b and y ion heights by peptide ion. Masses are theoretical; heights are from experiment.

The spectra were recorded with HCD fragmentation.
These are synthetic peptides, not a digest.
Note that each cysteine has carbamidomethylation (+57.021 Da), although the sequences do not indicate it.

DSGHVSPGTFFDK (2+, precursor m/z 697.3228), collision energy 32
<peaks>
147.11,3125 <y1>;
262.14,3184 <y2>;
397.15,6689 <b4>;
409.21,2264 <y3>;
496.22,6270 <b5>;
556.28,1700 <y4>;
567.78,3010 <y10²⁺>;
583.25,3638 <b6>;
596.29,803 <y11²⁺>;
639.81,2137 <y12²⁺>;
657.32,648 <y5>;
680.30,478 <b7>;
714.35,767 <y6>;
811.40,7305 <y7>;
838.37,864 <b9>;
898.43,10000 <y8>;
985.44,1439 <b10>;
997.50,5576 <y9>;
1132.51,842 <b11>;
1134.56,392 <y10>;
1247.53,1077 <b12>
</peaks>

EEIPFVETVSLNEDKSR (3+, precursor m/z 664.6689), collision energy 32
<peaks>
175.12,454 <y1>;
259.09,10000 <b2>;
262.15,670 <y2>;
372.18,506 <b3>;
374.68,356 <y6²⁺>;
390.25,1547 <y3>;
431.22,325 <y7²⁺>;
474.74,1025 <y8²⁺>;
505.27,875 <y4>;
524.28,845 <y9²⁺>;
574.80,1665 <y10²⁺>;
634.32,737 <y5>;
639.32,2373 <y11²⁺>;
688.85,5190 <y12²⁺>;
748.36,2571 <y6>;
762.39,3188 <y13²⁺>;
810.92,9902 <y14²⁺>;
844.41,205 <b7>;
861.44,1641 <y7>;
867.46,897 <y15²⁺>;
948.47,6025 <y8>;
1047.54,2139 <y9>;
1131.56,238 <b10>;
1148.59,2515 <y10>;
1277.63,2295 <y11>;
1376.70,1531 <y12>;
1523.77,301 <y13>;
1620.82,120 <y14>
</peaks>

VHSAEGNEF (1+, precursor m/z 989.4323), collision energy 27
<peaks>
237.13,6631 <b2>;
324.17,4495 <b3>;
395.20,2979 <b4>;
524.25,8345 <b5>;
581.27,2041 <b6>;
595.24,1421 <y5>;
666.27,1915 <y6>;
695.31,4939 <b7>;
753.30,4241 <y7>;
824.35,10000 <b8>;
890.36,4866 <y8>
</peaks>